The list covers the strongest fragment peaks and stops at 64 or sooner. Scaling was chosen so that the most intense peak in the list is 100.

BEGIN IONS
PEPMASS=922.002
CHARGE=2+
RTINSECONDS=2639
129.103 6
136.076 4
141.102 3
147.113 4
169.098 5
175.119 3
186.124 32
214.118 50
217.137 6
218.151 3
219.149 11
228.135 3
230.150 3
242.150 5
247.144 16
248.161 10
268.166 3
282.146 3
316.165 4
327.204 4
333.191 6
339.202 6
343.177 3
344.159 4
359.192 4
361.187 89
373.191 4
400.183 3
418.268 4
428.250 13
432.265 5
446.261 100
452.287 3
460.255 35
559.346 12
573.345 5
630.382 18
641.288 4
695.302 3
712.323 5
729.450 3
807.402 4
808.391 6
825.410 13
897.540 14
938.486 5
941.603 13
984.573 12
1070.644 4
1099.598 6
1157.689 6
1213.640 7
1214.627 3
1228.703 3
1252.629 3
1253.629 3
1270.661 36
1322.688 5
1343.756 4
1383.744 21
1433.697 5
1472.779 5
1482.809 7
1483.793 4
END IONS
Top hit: NVFVIGNDSPAVAIPTTK
How sure: confident, 99%
Mods: none
Chemical formula: C83H135N21O26
Monoisotopic mass: 1841.9887 Da
Explained intensity: 79%
Backbone bonds with an ion: 13 of 17
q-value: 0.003
Observed mass: 1841.989 Da
Specificity: one end was not made by the enzyme
Residues whose order the peaks leave open: N1-V2, G6-N7, P10-A11, P15-T16
Ion assignments:
ion	m/z
y1-H2O	129.103
internal PA-CO	141.102
y1	147.113
internal PA	169.098
a2	186.124
b2	214.118
internal VF-CO	219.149
y2-H2O	230.150
internal AVA	242.150
internal VF	247.144
y2	248.161
internal PAV	268.166
a3	333.191
internal PAVA	339.202
b3-H2O	343.177
b3-NH3	344.159
b3	361.187
internal IGND	400.183
y4-H2O	428.250
y4	446.261
internal PAVAI	452.287
b4	460.255
y5	559.346
b5	573.345
y6	630.382
y7	729.450
y9	897.540
y10	984.573
y11	1099.598
y13-NH3	1253.629
y13	1270.661
y14	1383.744
y15	1482.809

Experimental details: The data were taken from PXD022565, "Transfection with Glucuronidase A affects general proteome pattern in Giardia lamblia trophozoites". The origin of the sample is Giardia duodenalis assemblage B. Digestion protease: trypsin. Mass spectrometer Q Exactive HF, fragmentation HCD.